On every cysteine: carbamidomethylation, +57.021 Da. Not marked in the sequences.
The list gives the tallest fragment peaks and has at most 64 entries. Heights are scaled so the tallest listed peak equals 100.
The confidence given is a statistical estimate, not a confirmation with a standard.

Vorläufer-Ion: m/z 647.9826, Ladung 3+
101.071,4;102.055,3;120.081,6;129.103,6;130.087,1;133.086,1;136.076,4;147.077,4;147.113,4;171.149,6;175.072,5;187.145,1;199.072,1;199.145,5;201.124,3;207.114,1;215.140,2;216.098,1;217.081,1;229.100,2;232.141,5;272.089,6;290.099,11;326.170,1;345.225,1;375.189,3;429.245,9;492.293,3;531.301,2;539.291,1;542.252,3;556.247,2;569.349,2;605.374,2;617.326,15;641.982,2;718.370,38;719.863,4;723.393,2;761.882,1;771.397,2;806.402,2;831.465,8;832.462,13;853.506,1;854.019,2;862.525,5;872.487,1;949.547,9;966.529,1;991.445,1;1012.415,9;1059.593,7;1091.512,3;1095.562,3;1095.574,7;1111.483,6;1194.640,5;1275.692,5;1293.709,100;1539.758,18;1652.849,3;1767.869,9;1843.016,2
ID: SSDITSDLGNVLTSTPNAK with a sodium ion in place of a proton (+21.982 Da) (unlocalised) - 90%
Labelled peaks:
147.113: y1
429.245: y4
617.326: y6
718.370: y7
831.465: y8
719.863: y14++
1539.758: y15
1652.849: y16
1767.869: y17
175.072: b2
290.099: b3
1012.415: b10
1111.483: b11
129.103: y1-H2O
130.087: y1-NH3
201.124: y2-NH3
761.882: y15-NH3++
272.089: b3-H2O
147.077: a2
641.982: precursor-H2O+++

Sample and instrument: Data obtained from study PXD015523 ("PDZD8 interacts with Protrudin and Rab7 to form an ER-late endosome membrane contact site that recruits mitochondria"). The sample derives from Homo sapiens. The sample: strain: HCT116; material: cells; treatment: DSP crosslinking; extract: immunoprecipitation, on-bead tryptic digest. Proteins were cut into peptides with trypsin. Instrument = Q Exactive Plus. Peaks come from MaxQuant's processed lists, in which most multiply charged fragments are given as 1+.